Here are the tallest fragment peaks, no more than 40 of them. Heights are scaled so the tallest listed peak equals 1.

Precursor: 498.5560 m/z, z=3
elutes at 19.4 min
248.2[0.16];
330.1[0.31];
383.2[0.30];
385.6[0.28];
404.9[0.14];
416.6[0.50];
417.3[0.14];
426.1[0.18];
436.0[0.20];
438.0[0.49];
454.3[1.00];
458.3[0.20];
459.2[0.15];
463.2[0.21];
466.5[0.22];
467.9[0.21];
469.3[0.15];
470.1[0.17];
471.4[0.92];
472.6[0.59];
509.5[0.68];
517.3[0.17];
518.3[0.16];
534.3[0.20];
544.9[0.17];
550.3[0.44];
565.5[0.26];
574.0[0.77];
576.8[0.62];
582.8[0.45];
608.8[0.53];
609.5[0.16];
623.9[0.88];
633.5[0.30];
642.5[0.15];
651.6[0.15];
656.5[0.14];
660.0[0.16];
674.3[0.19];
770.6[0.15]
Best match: (-17.03)-QAM(+15.99)EQHHVQQMK
Assignment confidence: 99%
PTMs: cyclisation to pyroglutamate on the N-terminus and oxidation on M3; Elemental formula: C61H96N20O20S2; Monoisotopic mass: 1492.6551 Da; Precursor mass error: -6.0 ppm; Cleavages seen: 9 of 11; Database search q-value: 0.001; Measured neutral mass: 1492.646 Da
Peak assignments: b3+ = 330.1 | y6++ = 385.6 | y10+++ = 438.0 | y7++ = 454.3 | y4-NH3+ = 517.3 | y4+ = 534.3 | b9++ = 544.9 | y9++ = 582.8 | b10++ = 608.8 | y5+ = 633.5 | y10++ = 656.5 | b11++ = 674.3 | y6+ = 770.6

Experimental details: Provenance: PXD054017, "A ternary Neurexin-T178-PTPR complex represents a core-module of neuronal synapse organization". Organisms in this study: Mus musculus and Rattus norvegicus. Sample conditions: material: brain membrane fraction; treatment: affinity purification with anti-NRX1A; method: Orbitrap Elite, CID top10. Cleavage enzyme: trypsin. Precursors were fragmented using CID. The fragment scans are low resolution (about ±0.5 m/z).